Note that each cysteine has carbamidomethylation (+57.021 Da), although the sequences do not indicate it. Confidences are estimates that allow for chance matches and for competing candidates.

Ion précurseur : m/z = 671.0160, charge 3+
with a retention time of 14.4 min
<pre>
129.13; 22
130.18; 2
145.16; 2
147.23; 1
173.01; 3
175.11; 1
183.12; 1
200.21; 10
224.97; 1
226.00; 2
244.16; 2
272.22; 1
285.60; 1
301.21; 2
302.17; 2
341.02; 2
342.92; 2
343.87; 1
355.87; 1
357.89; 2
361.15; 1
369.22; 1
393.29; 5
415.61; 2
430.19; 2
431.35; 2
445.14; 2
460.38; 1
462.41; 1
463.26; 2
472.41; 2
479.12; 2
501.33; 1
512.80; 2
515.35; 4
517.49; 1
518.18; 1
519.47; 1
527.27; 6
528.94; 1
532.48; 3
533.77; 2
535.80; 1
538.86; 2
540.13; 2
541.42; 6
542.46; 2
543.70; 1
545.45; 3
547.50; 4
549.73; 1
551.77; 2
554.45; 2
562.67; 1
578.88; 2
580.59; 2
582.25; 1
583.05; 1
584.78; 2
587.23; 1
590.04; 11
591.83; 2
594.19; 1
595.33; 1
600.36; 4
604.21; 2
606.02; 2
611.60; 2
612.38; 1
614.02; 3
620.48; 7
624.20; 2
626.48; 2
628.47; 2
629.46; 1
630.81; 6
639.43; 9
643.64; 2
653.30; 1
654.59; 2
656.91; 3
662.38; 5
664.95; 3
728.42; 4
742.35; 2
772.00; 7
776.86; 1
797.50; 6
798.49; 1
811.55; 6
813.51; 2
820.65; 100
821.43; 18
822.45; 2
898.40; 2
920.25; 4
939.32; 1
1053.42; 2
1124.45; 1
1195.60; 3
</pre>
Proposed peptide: TAAKPSSEPSSQNLARPNR
Probability: 0.99
PTMs: none | Elemental formula: C82H139N29O30 | Monoisotopic mass: 2010.0243 Da | Precursor mass error: +0.9 ppm | Matched intensity: 36% | Bond coverage: 6 of 18 | Order taken from the database: T1-A2, S7-E8, P9-R19
Peak annotations:
620.48  y_11++
728.42  y_13++
772.00  y_14++
820.65  y_15++
590.04  y_16+++
920.25  y_17++
173.01  b_2+
244.16  b_3+

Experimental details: The biological source of the sample is Methylorubrum extorquens PA1. Recorded for this sample: strain: PA1; material: bacterial cells. Digestion: trypsin. MS2 spectra: HCD, acquired on Orbitrap Fusion. Fragment masses are of low resolution, good to about 0.5 m/z.